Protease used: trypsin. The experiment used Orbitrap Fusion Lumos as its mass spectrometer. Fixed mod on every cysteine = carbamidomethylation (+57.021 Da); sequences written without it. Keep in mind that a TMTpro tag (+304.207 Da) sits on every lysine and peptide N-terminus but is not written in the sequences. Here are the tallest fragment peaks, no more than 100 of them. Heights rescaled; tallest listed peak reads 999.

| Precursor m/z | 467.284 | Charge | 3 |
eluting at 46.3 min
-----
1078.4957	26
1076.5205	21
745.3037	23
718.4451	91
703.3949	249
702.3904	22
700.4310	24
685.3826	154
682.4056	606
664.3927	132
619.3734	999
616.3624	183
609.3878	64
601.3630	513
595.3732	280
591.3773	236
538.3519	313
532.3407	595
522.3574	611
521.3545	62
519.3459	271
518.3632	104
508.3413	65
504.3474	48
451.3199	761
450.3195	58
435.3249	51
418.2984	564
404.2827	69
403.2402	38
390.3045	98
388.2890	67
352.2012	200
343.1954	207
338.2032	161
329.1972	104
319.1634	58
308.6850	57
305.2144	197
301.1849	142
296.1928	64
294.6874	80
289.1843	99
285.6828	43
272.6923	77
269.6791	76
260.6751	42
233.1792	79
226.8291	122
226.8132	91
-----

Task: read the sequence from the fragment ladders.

Given a precursor m/z of 467.284 and a charge of 3+, the neutral mass equals 1398.830 Da.

From the C-terminus, the y series, with water plus one proton (19.018) as its origin:
y1 451.3199: +432.3021 = K(+304.21)
y2 538.3519: +87.0320 = S
y3 595.3732: +57.0213 = G
y4 682.4056: +87.0324 = S
Subtract the last y ion from the whole peptide (MH+): 717.43 = a stretch of undetermined residues

The b series goes from the N-terminus, and its starting value is a proton (1.007):
b1 418.2984: +417.2911 = L/I with the terminal +304.21
b2 532.3407: +114.0423 = N
b3 619.3734: +87.0327 = S
b4 718.4451: +99.0717 = V

The match is the peptide INSVSGSK. Its calculated mass is 1398.833 Da. The mass differences alone cannot distinguish L from I.

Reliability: 99%
Interpreted peaks: 260.6751 [y2-H2O++]; 269.6791 [y2++]; 289.1843 [y3-H2O++]; 305.2144 [intact tag]; 390.3045 [a1]; 418.2984 [b1]; 451.3199 [y1]; 504.3474 [a2]; 532.3407 [b2]; 538.3519 [y2]; 591.3773 [a3]; 595.3732 [y3]; 601.3630 [b3-H2O]; 619.3734 [b3]; 664.3927 [y4-H2O]; 682.4056 [y4]; 700.4310 [b4-H2O]; 718.4451 [b4]